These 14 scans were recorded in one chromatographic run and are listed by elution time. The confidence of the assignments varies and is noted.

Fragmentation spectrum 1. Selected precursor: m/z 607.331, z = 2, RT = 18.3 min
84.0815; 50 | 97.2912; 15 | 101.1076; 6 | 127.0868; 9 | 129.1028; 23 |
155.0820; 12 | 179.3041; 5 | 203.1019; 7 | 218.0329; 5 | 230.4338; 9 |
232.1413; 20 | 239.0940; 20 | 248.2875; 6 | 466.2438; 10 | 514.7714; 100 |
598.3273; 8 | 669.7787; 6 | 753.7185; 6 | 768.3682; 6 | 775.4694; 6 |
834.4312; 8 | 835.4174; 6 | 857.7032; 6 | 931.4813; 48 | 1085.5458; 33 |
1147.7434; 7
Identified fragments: {"232.1413": "y(2) +GR", "834.4312": "y(8)", "931.4813": "y(9) +P", "466.2438": "y(9)++", "514.7714": "y(10)++ +P", "1085.5458": "y(11) +G", "101.1076": "a(1)", "598.3273": "prec-H2O++", "127.0868": "GP-CO internal", "155.0820": "GP internal", "203.1019": "TT internal", "84.0815": "imm(K-NH3)"}
Top hit: KGPPTTATVEGR
Match confidence: high, 90%
Theoretical neutral mass: 1212.6463 Da | Share of listed intensity explained: 71% | Measured neutral mass: 1212.647 Da

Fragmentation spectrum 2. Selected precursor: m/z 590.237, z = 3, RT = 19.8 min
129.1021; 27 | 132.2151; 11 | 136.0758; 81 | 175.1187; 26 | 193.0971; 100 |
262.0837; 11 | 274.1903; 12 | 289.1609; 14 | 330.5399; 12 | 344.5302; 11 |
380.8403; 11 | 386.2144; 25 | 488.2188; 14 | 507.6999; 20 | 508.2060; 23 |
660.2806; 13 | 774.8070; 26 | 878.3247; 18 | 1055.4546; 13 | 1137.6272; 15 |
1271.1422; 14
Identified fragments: {"175.1187": "y(1) +R", "289.1609": "y(3) +GG", "386.2144": "y(4) +P", "660.2806": "y(6) +NC[Carbamidomethyl]", "507.6999": "y(9)++ +HGC[Carbamidomethyl]", "774.8070": "y(13)++", "193.0971": "a(2)", "136.0758": "imm(Y)", "508.2060": "y(9)++ isotope"}
Top hit: GYNQEYHGC[Carbamidomethyl]NC[Carbamidomethyl]PGGR
Match confidence: high, 90%
Theoretical neutral mass: 1767.6842 Da | Share of listed intensity explained: 66% | Measured neutral mass: 1767.689 Da

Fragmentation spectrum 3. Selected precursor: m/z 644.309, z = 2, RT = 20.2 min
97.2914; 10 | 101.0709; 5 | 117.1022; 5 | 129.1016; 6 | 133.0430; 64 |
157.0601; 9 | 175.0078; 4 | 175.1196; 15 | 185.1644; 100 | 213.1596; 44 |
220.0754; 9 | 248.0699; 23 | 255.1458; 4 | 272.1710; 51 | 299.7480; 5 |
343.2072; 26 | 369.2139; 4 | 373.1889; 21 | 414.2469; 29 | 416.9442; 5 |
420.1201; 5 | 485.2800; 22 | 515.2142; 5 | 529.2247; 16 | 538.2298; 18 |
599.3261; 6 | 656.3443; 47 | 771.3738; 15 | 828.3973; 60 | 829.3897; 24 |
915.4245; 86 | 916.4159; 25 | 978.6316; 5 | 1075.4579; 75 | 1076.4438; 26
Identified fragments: {"175.1196": "y(1) +R", "272.1710": "y(2) +P", "343.2072": "y(3) +A", "414.2469": "y(4) +A", "485.2800": "y(5) +A", "599.3261": "y(6) +N", "656.3443": "y(7) +G", "771.3738": "y(8) +D", "828.3973": "y(9) +G", "915.4245": "y(10) +S", "1075.4579": "y(11) +C[Carbamidomethyl]", "538.2298": "y(11)++", "213.1596": "b(2) +LV", "373.1889": "b(3) +C[Carbamidomethyl]", "255.1458": "y(2)-NH3", "529.2247": "y(11)-H2O++", "185.1644": "a(2)", "220.0754": "C[Carbamidomethyl]S-CO internal", "248.0699": "C[Carbamidomethyl]S internal", "420.1201": "C[Carbamidomethyl]SGD internal", "133.0430": "imm(C(cam))"}
Top hit: LVC[Carbamidomethyl]SGDGNAAAPR
Match confidence: very high, 99%
Theoretical neutral mass: 1286.6037 Da | Share of listed intensity explained: 84% | Measured neutral mass: 1286.603 Da

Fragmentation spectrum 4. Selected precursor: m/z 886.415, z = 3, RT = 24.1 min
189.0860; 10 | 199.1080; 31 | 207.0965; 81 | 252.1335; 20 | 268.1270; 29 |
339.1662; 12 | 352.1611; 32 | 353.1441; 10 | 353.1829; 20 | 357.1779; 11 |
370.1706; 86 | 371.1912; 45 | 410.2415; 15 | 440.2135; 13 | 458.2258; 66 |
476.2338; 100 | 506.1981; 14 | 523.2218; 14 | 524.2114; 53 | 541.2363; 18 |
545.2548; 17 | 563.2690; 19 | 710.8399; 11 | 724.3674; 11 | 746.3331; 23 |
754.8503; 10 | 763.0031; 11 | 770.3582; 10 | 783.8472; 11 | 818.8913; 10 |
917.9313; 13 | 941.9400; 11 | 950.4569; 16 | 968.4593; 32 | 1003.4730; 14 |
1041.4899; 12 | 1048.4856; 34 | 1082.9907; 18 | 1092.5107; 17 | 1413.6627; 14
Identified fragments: {"207.0965": "y(2) +TS", "476.2338": "y(5) +PTA", "563.2690": "y(6) +S", "1048.4856": "y(13)", "541.2363": "b(6)", "950.4569": "b(10)", "754.8503": "b(16)++", "189.0860": "y(2)-H2O", "458.2258": "y(5)-H2O", "545.2548": "y(6)-H2O", "523.2218": "b(6)-H2O", "524.2114": "b(6)-NH3", "746.3331": "b(16)-NH3++", "1003.4730": "b(23)-H2O++", "1082.9907": "b(25)-NH3++", "199.1080": "PT internal", "357.1779": "ASPT internal", "370.1706": "NPGT internal", "371.1912": "PTAT internal", "410.2415": "PPSK internal"}
Top hit: GNPGTNPPSKSPESSATGGTGAAASPTATS
Match confidence: low, 60%
Measured neutral mass: 2656.223 Da

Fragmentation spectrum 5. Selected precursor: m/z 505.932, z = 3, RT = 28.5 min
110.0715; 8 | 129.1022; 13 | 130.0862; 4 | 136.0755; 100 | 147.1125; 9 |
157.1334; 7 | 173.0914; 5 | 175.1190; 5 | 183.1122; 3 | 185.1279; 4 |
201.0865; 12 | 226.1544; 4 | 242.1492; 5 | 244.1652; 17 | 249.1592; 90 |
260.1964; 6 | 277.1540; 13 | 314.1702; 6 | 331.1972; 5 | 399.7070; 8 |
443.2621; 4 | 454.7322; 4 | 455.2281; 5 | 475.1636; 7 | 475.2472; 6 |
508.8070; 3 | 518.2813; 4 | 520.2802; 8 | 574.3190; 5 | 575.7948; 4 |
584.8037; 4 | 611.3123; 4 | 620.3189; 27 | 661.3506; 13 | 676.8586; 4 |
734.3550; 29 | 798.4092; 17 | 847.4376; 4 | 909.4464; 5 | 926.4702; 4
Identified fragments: {"147.1125": "y(1) +K", "244.1652": "y(2) +P", "331.1972": "y(3) +S", "475.2472": "y(5) +GS", "574.3190": "y(6) +V", "661.3506": "y(7) +S", "798.4092": "y(8) +H", "399.7070": "y(8)++", "926.4702": "y(9) +Q", "520.2802": "y(10)++ +L", "584.8037": "y(11)++ +E", "620.3189": "y(12)++ +A", "676.8586": "y(13)++ +I", "277.1540": "b(2) +YI", "129.1022": "y(1)-H2O", "130.0862": "y(1)-NH3", "226.1544": "y(2)-H2O", "314.1702": "y(3)-NH3", "909.4464": "y(9)-NH3", "454.7322": "y(9)-H2O++", "455.2281": "y(9)-NH3++", "575.7948": "y(11)-H2O++", "611.3123": "y(12)-H2O++", "249.1592": "a(2)", "157.1334": "IA-CO internal", "173.0914": "AE-CO internal", "185.1279": "IA internal", "201.0865": "AE internal", "242.1492": "LQ internal", "110.0715": "imm(H)", "136.0755": "imm(Y)"}
Top hit: YIAELQHSVGSSPK
Match confidence: very high, 99%
Theoretical neutral mass: 1514.7729 Da | Share of listed intensity explained: 86% | Measured neutral mass: 1514.774 Da

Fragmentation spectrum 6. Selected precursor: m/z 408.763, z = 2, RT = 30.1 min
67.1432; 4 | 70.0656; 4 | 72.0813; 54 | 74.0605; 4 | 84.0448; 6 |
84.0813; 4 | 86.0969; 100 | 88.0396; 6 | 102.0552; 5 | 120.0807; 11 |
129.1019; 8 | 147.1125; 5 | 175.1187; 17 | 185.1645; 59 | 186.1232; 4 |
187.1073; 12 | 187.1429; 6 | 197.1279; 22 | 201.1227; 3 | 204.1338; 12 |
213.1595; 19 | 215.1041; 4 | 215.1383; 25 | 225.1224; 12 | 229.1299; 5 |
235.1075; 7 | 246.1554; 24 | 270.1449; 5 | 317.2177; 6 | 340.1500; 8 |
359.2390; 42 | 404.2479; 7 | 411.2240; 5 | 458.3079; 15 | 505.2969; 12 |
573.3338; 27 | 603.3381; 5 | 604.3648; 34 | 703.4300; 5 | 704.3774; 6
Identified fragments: {"147.1125": "y(1) +K", "204.1338": "y(2) +G", "317.2177": "y(3) +L", "404.2479": "y(4) +S", "505.2969": "y(5) +T", "604.3648": "y(6) +V", "703.4300": "y(7) +V", "213.1595": "b(2) +LV", "129.1019": "y(1)-H2O", "186.1232": "y(2)-H2O", "187.1073": "y(2)-NH3", "185.1645": "a(2)", "201.1227": "VT internal", "72.0813": "imm(V)", "74.0605": "imm(T)", "84.0813": "imm(K-NH3)", "86.0969": "imm(L/I)"}
Top hit: LVVTSLGK
Match confidence: very high, 99%
Theoretical neutral mass: 815.5117 Da | Share of listed intensity explained: 56% | Measured neutral mass: 815.511 Da

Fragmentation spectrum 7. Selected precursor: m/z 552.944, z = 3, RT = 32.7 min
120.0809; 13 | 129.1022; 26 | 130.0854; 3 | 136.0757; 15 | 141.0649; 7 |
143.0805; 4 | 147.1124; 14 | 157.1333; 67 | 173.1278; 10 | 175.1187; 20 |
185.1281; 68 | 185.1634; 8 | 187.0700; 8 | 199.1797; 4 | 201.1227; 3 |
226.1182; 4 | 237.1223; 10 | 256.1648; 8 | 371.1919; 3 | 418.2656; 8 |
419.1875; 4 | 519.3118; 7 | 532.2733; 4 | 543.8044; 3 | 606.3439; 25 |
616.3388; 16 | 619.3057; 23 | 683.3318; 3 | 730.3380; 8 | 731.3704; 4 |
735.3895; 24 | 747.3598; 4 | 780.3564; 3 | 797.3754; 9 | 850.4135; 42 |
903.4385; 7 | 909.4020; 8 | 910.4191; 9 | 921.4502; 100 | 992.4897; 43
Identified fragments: {"175.1187": "y(1) +R", "419.1875": "y(3) +ED", "532.2733": "y(4) +I", "619.3057": "y(5) +S", "747.3598": "y(6) +Q", "683.3318": "b(6)", "797.3754": "b(7) +N", "730.3380": "y(6)-NH3", "226.1182": "b(2)-H2O", "780.3564": "b(7)-NH3"}
Top hit: KDPNVENLQSIEDR
Match confidence: high, 90%
Theoretical neutral mass: 1655.8115 Da | Share of listed intensity explained: 13% | Measured neutral mass: 1655.810 Da

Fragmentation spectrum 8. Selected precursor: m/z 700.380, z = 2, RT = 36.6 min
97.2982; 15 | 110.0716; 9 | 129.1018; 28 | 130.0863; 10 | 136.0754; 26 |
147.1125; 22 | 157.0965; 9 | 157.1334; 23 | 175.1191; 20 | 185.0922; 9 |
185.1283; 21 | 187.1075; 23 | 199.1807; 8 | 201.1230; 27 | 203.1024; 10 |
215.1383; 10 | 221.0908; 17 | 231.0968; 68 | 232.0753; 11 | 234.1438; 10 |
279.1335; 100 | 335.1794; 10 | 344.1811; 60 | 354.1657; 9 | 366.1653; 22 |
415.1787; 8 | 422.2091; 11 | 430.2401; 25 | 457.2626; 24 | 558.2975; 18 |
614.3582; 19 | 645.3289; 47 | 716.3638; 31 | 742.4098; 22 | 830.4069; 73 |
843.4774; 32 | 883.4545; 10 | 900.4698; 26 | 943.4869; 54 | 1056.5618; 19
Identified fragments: {"175.1191": "y(1) +R", "430.2401": "y(4) +PTG", "558.2975": "y(6) +GA", "645.3289": "y(7) +S", "716.3638": "y(8) +A", "830.4069": "y(9) +N", "943.4869": "y(10) +L", "1056.5618": "y(11) +L", "231.0968": "b(2) +TE", "344.1811": "b(3) +L", "457.2626": "b(4) +L", "203.1024": "a(2)"}
Top hit: TELLLNASGAPTGR
Match confidence: very high, 99%
Theoretical neutral mass: 1398.7467 Da | Share of listed intensity explained: 45% | Measured neutral mass: 1398.745 Da

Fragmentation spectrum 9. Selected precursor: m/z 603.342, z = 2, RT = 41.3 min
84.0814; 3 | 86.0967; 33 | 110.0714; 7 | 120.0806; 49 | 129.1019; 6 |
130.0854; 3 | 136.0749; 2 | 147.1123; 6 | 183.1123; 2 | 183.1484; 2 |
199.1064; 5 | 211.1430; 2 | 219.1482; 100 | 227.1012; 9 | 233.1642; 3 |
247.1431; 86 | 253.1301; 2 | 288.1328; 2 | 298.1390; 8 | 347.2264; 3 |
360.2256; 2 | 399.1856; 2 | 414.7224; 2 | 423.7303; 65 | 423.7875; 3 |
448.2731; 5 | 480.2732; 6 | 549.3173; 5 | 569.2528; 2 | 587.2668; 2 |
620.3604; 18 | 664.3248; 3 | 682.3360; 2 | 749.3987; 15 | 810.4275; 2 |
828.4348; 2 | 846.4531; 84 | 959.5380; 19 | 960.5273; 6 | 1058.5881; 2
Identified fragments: {"147.1123": "y(1) +K", "347.2264": "y(3) +SL", "448.2731": "y(4) +T", "549.3173": "y(5) +T", "620.3604": "y(6) +A", "749.3987": "y(7) +E", "846.4531": "y(8) +P", "423.7303": "y(8)++", "959.5380": "y(9) +L", "480.2732": "y(9)++", "1058.5881": "y(10) +V", "247.1431": "b(2) +FV", "360.2256": "b(3) +L", "129.1019": "y(1)-H2O", "130.0854": "y(1)-NH3", "828.4348": "y(8)-H2O", "414.7224": "y(8)-H2O++", "219.1482": "a(2)", "183.1484": "LP-CO internal", "199.1064": "PE-CO internal", "211.1430": "LP internal", "227.1012": "PE internal", "298.1390": "PEA internal", "399.1856": "PEAT internal", "587.2668": "PEATTS internal", "84.0814": "imm(K-NH3)", "86.0967": "imm(L/I)", "120.0806": "imm(F)"}
Top hit: FVLPEATTSLK
Match confidence: very high, 99%
Theoretical neutral mass: 1204.6703 Da | Share of listed intensity explained: 94% | Measured neutral mass: 1204.669 Da

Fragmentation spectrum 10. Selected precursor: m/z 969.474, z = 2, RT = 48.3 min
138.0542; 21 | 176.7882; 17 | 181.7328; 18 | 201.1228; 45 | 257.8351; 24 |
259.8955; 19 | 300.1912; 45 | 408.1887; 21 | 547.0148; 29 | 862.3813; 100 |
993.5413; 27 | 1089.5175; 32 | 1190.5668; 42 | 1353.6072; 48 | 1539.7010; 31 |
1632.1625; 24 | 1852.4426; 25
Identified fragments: {"862.3813": "y(8)", "1089.5175": "y(10) +NL", "1190.5668": "y(11) +T", "1353.6072": "y(12) +Y", "1539.7010": "y(14) +DA", "201.1228": "b(2) +SL", "300.1912": "b(3) +V"}
Top hit: SLVVDAYTNLANEAC[Carbamidomethyl]AAR
Match confidence: high, 90%
Theoretical neutral mass: 1936.9313 Da | Share of listed intensity explained: 60% | Measured neutral mass: 1936.933 Da

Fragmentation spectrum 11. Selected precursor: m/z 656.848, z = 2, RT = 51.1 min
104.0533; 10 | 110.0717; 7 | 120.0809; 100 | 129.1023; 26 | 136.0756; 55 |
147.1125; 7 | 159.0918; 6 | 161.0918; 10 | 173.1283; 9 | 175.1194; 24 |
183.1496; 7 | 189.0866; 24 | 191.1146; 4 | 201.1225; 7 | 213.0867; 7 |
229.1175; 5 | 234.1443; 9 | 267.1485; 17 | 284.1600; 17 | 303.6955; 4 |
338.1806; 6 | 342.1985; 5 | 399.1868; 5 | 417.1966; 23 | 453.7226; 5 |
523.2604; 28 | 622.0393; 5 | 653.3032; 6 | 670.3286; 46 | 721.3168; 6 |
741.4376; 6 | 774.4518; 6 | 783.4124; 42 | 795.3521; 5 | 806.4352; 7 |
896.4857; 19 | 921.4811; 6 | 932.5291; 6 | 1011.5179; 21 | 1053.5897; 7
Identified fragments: {"175.1194": "y(1) +R", "338.1806": "y(2) +Y", "523.2604": "y(4) +GQ", "670.3286": "y(5) +F", "783.4124": "y(6) +L", "1011.5179": "y(8) +DI", "189.0866": "b(2) +TS", "417.1966": "b(4) +LD", "653.3032": "y(5)-NH3", "284.1600": "b(3)-H2O", "399.1868": "b(4)-H2O", "161.0918": "a(2)", "173.1283": "SL-CO internal", "201.1225": "SL internal", "229.1175": "LD internal", "342.1985": "LDI internal", "120.0809": "imm(F)", "136.0756": "imm(Y)"}
Top hit: TSLDILFGQYR
Match confidence: very high, 99%
Theoretical neutral mass: 1311.6823 Da | Share of listed intensity explained: 70% | Measured neutral mass: 1311.681 Da

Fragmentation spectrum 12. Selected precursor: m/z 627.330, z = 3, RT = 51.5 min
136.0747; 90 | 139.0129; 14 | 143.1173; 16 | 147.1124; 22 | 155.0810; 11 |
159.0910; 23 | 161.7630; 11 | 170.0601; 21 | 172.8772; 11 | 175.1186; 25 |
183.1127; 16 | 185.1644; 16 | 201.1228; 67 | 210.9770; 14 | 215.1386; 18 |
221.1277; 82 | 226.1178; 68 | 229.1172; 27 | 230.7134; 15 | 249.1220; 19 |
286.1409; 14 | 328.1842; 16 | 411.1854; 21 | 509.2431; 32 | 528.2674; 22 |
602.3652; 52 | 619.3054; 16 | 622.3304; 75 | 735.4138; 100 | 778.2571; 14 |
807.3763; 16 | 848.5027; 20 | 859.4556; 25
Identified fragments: {"175.1186": "y(1) +R", "509.2431": "y(4) +NGY", "622.3304": "y(5) +I", "735.4138": "y(6) +L", "848.5027": "y(7) +I", "249.1220": "b(2) +TF", "807.3763": "b(8)", "221.1277": "a(2)", "226.1178": "PQ internal", "136.0747": "imm(Y)"}
Top hit: TFIEGGMAPQILINGYR
Match confidence: high, 90%
Theoretical neutral mass: 1878.9662 Da | Share of listed intensity explained: 52% | Measured neutral mass: 1878.968 Da

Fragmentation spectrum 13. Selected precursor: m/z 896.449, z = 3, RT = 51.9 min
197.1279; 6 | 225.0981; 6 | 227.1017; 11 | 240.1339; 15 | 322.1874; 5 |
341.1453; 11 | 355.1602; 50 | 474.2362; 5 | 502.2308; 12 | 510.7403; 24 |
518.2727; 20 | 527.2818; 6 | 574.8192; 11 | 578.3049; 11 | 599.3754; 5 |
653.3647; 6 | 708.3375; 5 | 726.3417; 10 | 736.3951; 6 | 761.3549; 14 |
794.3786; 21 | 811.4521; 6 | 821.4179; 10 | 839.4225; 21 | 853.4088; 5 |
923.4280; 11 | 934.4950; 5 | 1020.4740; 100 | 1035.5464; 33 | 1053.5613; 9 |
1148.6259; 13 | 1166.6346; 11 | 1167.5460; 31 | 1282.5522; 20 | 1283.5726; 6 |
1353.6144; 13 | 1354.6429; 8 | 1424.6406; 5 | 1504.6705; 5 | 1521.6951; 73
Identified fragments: {"322.1874": "y(2) +FR", "578.3049": "y(4) +QQ", "794.3786": "y(6) +SE", "923.4280": "y(7) +E", "1020.4740": "y(8) +P", "510.7403": "y(8)++", "1167.5460": "y(9) +F", "1282.5522": "y(10) +D", "1353.6144": "y(11) +A", "1424.6406": "y(12) +A", "1521.6951": "y(13) +P", "761.3549": "y(13)++", "726.3417": "b(8)", "839.4225": "b(9) +I", "1053.5613": "b(11) +LT", "1166.6346": "b(12) +I", "502.2308": "y(8)-NH3++", "1504.6705": "y(13)-NH3", "708.3375": "b(8)-H2O", "821.4179": "b(9)-H2O", "934.4950": "b(10)-H2O", "1035.5464": "b(11)-H2O", "1148.6259": "b(12)-H2O", "227.1017": "PE internal", "240.1339": "PAA internal", "355.1602": "PAAD internal"}
Top hit: TPTPGNASILTIPAADFPESEQQFR
Match confidence: very high, 99%
Theoretical neutral mass: 2686.3239 Da | Share of listed intensity explained: 84% | Measured neutral mass: 2686.325 Da

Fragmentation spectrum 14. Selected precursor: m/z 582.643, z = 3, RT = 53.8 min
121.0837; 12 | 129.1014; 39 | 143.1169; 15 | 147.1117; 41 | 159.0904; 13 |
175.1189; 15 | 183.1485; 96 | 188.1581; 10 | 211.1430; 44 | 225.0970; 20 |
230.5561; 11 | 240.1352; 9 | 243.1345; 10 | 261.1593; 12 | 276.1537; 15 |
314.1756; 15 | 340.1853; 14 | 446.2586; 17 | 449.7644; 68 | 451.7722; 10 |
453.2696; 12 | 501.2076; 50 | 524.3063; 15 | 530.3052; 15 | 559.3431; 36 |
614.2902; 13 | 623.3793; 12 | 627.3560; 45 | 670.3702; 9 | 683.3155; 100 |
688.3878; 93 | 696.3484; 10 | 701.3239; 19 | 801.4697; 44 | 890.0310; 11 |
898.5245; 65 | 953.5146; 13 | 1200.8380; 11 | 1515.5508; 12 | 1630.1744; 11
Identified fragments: {"147.1117": "y(1) +K", "276.1537": "y(2) +E", "446.2586": "y(4) +AV", "559.3431": "y(5) +L", "688.3878": "y(6) +E", "801.4697": "y(7) +I", "898.5245": "y(8) +P", "449.7644": "y(8)++", "225.0970": "b(2) +HS", "501.2076": "b(4) +EF", "614.2902": "b(5) +I", "701.3239": "b(6) +S", "129.1014": "y(1)-H2O", "670.3702": "y(6)-H2O", "683.3155": "b(6)-H2O", "183.1485": "PI-CO internal", "211.1430": "PI internal", "243.1345": "IE internal", "261.1593": "FI internal", "340.1853": "PIE internal", "453.2696": "PIEL internal", "524.3063": "PIELA internal"}
Top hit: HSEFISFPIELAVEK
Match confidence: very high, 99%
Theoretical neutral mass: 1744.9036 Da | Share of listed intensity explained: 77% | Measured neutral mass: 1744.907 Da

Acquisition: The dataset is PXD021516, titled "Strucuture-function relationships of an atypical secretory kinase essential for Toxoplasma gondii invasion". Source organism: Toxoplasma gondii GT1. RON4 immunoprecipitate run into SDS-PAGE gel, in-gel trypsin digestion, nanoLC (Easy nLC 1000, C18) on Q Exactive Plus Orbitrap. Protein cleavage by trypsin. The instrument used was Q Exactive Plus.